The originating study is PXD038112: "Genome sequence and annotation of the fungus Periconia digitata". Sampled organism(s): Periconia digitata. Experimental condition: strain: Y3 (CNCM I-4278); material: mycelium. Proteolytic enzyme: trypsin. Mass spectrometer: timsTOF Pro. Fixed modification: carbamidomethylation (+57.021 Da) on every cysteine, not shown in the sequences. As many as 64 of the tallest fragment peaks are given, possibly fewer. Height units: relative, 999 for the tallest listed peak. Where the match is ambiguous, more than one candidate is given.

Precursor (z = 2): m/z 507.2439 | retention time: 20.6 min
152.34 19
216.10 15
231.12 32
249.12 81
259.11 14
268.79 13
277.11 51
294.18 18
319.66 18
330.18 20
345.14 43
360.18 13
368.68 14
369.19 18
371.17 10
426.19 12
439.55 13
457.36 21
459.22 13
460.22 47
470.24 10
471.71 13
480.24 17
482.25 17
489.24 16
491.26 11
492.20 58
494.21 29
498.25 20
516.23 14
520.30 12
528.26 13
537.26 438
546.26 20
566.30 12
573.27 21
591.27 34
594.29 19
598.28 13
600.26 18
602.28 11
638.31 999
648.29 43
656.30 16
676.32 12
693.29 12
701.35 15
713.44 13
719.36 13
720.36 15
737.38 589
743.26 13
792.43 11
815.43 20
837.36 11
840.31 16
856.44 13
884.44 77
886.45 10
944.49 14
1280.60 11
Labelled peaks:
y2	294.18
y4	480.24
y5	537.26
y6	638.31
y6^2+	319.66
y7	737.38
y7^2+	369.19
y8	884.44
b2	277.11
b6	591.27
y7-H2O	719.36
y7-NH3	720.36
y7-H2O^2+	360.18
b2-H2O	259.11
b4-H2O	459.22
b5-H2O	516.23
b6-H2O	573.27
a2	249.12
p-H2O^2+	498.25
internal TGG	216.10
internal TGGE	345.14
Proposed peptide: EFVTGGEFK
P(correct): 0.99
Next best: nothing close
Molecular formula: C47H68N10O15 | Intensity explained: 78% | Protein's organism: Periconia digitata | Precursor neutral mass: 1012.473 Da | Order not fixed by the main ion series: F8-K9